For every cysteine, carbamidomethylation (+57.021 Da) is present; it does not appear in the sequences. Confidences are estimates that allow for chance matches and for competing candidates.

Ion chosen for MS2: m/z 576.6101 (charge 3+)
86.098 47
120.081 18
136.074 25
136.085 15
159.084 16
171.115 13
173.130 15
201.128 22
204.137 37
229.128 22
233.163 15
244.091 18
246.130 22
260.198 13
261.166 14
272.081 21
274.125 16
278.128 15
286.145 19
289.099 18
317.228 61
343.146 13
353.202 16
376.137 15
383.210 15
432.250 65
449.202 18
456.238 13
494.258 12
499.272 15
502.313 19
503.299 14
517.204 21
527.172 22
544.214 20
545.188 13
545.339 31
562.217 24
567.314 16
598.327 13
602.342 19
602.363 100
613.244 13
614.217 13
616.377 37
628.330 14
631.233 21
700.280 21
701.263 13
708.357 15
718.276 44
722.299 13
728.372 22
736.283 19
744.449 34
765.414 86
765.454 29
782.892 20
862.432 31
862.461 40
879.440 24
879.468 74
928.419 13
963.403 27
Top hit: QCSWSSLNYGIDLGK
Conf.: high
Also possible: -
Modifications: only the fixed ones
Elemental formula: C75H114N20O25S
Monoisotopic mass: 1726.7985 Da
Precursor error: +5.8 ppm
Intensity explained: 45%
Cleavages seen: 11 of 14
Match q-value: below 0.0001
Species: Homo sapiens
Precursor neutral mass: 1726.808 Da
Ions assigned:
86.098 47 imm. L/I
120.081 18 n/a
136.074 25 imm. Y
136.085 15 n/a
159.084 16 n/a
171.115 13 n/a
173.130 15 n/a
201.128 22 n/a
204.137 37 y2
229.128 22 n/a
233.163 15 n/a
244.091 18 n/a
246.130 22 n/a
260.198 13 n/a
261.166 14 n/a
272.081 21 n/a
274.125 16 n/a
278.128 15 n/a
286.145 19 GID internal
289.099 18 b2
317.228 61 y3
343.146 13 n/a
353.202 16 n/a
376.137 15 b3
383.210 15 y7(2+)
432.250 65 y4
449.202 18 n/a
456.238 13 n/a
494.258 12 n/a
499.272 15 n/a
502.313 19 n/a
503.299 14 n/a
517.204 21 n/a
527.172 22 n/a
544.214 20 b4-H2O
545.188 13 b4-NH3
545.339 31 y5
562.217 24 b4
567.314 16 n/a
598.327 13 n/a
602.342 19 y6
602.363 100 n/a
613.244 13 n/a
614.217 13 n/a
616.377 37 n/a
628.330 14 n/a
631.233 21 b5-H2O
700.280 21 n/a
701.263 13 n/a
708.357 15 n/a
718.276 44 b6-H2O
722.299 13 n/a
728.372 22 n/a
736.283 19 b6
744.449 34 n/a
765.414 86 y7
765.454 29 n/a
782.892 20 n/a
862.432 31 y8-NH3
862.461 40 n/a
879.440 24 n/a
879.468 74 y8
928.419 13 n/a
963.403 27 b8

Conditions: Organism of origin: Homo sapiens. Protein digestion was performed with trypsin. Instrument | TripleTOF 5600.